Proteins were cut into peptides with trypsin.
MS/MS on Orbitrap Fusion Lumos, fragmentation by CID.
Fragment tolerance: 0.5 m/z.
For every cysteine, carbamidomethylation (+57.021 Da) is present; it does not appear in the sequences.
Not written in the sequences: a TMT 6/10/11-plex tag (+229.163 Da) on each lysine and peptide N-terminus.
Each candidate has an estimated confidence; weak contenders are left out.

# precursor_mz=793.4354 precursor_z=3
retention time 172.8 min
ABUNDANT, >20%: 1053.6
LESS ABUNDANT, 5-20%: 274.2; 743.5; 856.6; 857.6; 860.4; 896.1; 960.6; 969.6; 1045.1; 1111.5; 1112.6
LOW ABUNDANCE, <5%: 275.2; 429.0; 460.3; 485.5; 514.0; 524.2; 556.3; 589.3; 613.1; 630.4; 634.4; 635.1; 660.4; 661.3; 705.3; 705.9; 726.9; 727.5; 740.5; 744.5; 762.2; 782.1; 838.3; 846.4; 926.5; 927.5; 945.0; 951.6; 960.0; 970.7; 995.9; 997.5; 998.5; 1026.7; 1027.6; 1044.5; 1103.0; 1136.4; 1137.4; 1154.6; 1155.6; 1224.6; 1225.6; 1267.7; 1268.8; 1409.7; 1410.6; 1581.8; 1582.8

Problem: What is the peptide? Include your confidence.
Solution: LSAELLLGQLNAEHAEADVR
ID confidence: 99%

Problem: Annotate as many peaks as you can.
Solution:
274.2 → y2
660.4 → y6
926.5 → y8
997.5 → y9
1111.5 → y10
1224.6 → y11
1409.7 → y13
630.4 → b4
743.5 → b5
856.6 → b6
969.6 → b7
1026.7 → b8
1154.6 → b9
661.3 → y6 iso1
744.5 → b5 iso1
857.6 → b6 iso1
927.5 → y8 iso1
998.5 → y9 iso1